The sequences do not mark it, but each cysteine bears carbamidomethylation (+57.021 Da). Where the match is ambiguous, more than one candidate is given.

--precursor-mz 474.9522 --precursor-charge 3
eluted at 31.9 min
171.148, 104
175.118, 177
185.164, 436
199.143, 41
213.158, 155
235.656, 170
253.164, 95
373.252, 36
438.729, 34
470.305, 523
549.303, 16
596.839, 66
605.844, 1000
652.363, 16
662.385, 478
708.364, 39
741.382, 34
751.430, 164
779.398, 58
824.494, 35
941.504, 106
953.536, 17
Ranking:
1. VLLRPSGTEPVVR 99%
Elemental formula: C63H111N19O18
Theoretical neutral mass: 1421.8354 Da
Share of listed intensity explained: 88%
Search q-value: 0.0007
Marked peaks:
y1 175.12
y3 373.25
y4 470.31
y4^2+ 235.66
y9 941.50
y10^2+ 549.30
y11^2+ 605.84
y12^2+ 662.39
b2 213.16
b8 824.49
b9 953.54
y11-H2O^2+ 596.84
a2 185.16
int VV-CO 171.15
int VV 199.14

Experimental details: Sample conditions: organism: Homo sapiens; material: dental calculus (ancient). The proteins were cleaved with trypsin. Spectra from Q Exactive HF.